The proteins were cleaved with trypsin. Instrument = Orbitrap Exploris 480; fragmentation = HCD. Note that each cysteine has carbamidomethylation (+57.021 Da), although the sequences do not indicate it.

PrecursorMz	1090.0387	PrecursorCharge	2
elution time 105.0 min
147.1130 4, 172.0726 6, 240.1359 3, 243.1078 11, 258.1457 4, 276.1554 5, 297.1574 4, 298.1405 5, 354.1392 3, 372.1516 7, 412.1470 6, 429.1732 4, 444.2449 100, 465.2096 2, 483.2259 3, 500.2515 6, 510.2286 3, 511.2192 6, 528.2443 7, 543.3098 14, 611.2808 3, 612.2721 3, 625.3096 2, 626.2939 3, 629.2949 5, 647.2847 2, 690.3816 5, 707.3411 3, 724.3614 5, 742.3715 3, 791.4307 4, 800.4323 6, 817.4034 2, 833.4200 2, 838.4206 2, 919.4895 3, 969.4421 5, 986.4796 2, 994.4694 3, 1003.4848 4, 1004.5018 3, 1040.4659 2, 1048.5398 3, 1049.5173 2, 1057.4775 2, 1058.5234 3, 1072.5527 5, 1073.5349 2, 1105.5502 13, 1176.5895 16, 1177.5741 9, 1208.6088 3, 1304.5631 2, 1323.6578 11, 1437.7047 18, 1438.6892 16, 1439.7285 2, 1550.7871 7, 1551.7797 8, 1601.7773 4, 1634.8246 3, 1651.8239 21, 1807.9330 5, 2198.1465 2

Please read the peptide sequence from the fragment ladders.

Precursor m/z = 1090.0387, charge = 2+, neutral mass = 2178.063 Da.

The y ions, taken from the C-terminus, build up from water plus a proton (19.018):
y1 147.1130: +128.0952 = K
y2 276.1554: +129.0424 = E
y4 444.2449: +168.0895 = a gap consistent with A + P
y5 543.3098: +99.0649 = V
y6 690.3816: +147.0718 = F
y7 791.4307: +101.0491 = T
y8 919.4895: +128.0588 = Q
y9 1048.5398: +129.0503 = E
y10 1105.5502: +57.0104 = G
y11 1176.5895: +71.0393 = A
y12 1323.6578: +147.0683 = F
y13 1437.7047: +114.0469 = N
y14 1550.7871: +113.0824 = L/I
y15 1651.8239: +101.0368 = T
y? 1807.9330: +156.1091 = a gap consistent with R, or G + V
Last y -> MH+ (whole peptide): 371.14 = unidentified residues

Here is the b series, read from the N-terminus and starting from a proton (1.007):
b2 172.0726: +171.0653 = a gap consistent with G + N
b3 243.1078: +71.0352 = A
b4 372.1516: +129.0438 = E
b5 429.1732: +57.0216 = G
b6 528.2443: +99.0711 = V
b7 629.2949: +101.0506 = T
b8 742.3715: +113.0766 = L/I
b10 1003.4848: +261.1133 = a gap consistent with F + N

Putting the steps together: {171.0653}AEGVTLNFAGEQTFV{168.0895}EK. This is not a full sequence. L is written for L/I.

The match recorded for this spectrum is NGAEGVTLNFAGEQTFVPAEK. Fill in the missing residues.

- NG: calculated 171.064, observed 171.0653
- PA: calculated 168.090, observed 168.0895
Whole peptide: calculated 2178.059 Da, measured 2178.063.

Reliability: 99%
Assigned peaks:
y4	444.2449
y15	1651.8239
y13	1437.7047
y11	1176.5895
y5	543.3098
y10	1105.5502
b3	243.1078
y12	1323.6578
y14+i	1551.7797
y14	1550.7871
b6	528.2443
b4	372.1516
b6-17	511.2192
b5-17	412.1470
b2	172.0726
internal-PAE	298.1405
b7	629.2949
y17	1807.9330
y6	690.3816
y2	276.1554
b8-18	724.3614
y2-18	258.1457
y7	791.4307
b10	1003.4848
b5	429.1732
y1	147.1130
y8	919.4895
b6-18	510.2286
b4-18	354.1392
b7-18	611.2808
y19(2+)	1004.5018
b8	742.3715
y9	1048.5398
y15-17	1634.8246